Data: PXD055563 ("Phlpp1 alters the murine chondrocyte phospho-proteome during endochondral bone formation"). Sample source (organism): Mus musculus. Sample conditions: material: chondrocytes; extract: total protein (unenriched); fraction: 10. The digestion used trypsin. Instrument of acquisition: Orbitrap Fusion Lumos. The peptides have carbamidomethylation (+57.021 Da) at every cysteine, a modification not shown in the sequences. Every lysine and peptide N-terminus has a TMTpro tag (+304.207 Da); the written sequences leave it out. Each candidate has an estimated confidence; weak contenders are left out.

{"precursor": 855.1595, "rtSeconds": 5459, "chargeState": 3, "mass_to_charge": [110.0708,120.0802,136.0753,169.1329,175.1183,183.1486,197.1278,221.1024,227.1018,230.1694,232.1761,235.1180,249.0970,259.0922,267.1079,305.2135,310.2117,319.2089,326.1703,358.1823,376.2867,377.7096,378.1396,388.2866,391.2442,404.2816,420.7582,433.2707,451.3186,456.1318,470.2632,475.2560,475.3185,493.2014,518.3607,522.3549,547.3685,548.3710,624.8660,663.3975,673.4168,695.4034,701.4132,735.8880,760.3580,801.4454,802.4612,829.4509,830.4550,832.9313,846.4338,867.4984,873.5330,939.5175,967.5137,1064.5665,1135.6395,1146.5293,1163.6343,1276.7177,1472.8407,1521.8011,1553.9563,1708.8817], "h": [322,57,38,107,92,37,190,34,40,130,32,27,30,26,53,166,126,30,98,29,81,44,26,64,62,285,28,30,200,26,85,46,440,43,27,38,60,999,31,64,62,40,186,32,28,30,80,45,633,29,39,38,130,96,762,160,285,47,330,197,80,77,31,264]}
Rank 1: VAPEEHPVLLTEAPLN(deam)PK
Posterior probability: 99%
Other possibilities: n/a
Modified residues: deamidation on N16; Molecular formula: C105[13C]14H193N23[15N]4O34; Bond coverage: 13 of 17; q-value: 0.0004; Measured neutral mass: 2562.457 Da; Residues the ladder does not order: P3-E4, T11-A13, P14-L15
Fragment ions: 548.3710 y2, 967.5137 b6, 830.4550 b5, 475.3185 b2, 1163.6343 b8, 110.0708 imm. H, 404.2816 b1, 1135.6395 a8, 451.3186 y1, 1276.7177 b9, 197.1278 int(PV), 701.4132 b4, 305.2135 tag ion, 1064.5665 b7, 873.5330 y5, 310.2117 int(PVL), 169.1329 int(PV-CO), 326.1703 int(PLN(deam)), 939.5175 a6, 376.2867 a1, 1472.8407 b11-H2O, 802.4612 a5, 663.3975 y3, 673.4168 a4, 267.1079 int(EH), 475.2560 b6-H2O^2+, 493.2014 int(PEEH), 695.4034 b10^2+, 227.1018 int(PE), 249.0970 int(EH-H2O), 801.4454 b12-H2O^2+, 235.1180 int(HP), 259.0922 int(EE)